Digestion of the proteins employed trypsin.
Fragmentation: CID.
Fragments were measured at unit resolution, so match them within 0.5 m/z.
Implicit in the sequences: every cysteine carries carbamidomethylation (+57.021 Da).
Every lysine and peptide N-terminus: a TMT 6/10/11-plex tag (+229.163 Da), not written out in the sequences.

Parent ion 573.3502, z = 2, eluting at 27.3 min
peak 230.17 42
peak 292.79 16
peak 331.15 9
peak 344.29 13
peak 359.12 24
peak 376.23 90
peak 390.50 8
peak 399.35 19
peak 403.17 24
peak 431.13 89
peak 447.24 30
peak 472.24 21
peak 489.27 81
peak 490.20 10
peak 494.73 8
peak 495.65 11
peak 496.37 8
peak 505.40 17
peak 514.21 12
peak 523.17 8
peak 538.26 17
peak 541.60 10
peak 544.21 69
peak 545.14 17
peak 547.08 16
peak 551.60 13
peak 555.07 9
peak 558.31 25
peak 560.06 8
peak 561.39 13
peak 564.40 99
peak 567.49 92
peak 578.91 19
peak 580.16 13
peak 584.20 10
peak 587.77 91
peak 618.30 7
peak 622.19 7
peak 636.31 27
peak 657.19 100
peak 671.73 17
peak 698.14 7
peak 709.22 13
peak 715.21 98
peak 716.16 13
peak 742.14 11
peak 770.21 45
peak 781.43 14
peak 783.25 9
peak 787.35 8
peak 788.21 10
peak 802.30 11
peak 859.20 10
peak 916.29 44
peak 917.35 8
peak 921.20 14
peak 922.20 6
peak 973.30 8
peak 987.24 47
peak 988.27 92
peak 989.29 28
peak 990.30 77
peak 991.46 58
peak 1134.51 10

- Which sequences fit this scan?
  GGSPEIK
Reliability: 0.99
Competing matches: none

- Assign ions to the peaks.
  657.19 b5+, 564.40 precursor-H2O++, 715.21 y4+, 376.23 y1+, 431.13 b3+, 489.27 y2+, 770.21 b6+, 359.12 y1-NH3+, 403.17 a3+, 472.24 y2-NH3+, 344.29 b2+, 716.16 y4+ isotope, 802.30 y5+, 859.20 y6+, 490.20 y2+ isotope, 698.14 y4-NH3+, 618.30 y3+

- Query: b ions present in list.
  b2, b3, b5 and b6.

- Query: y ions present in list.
  y1, y2, y3, y4, y5 and y6.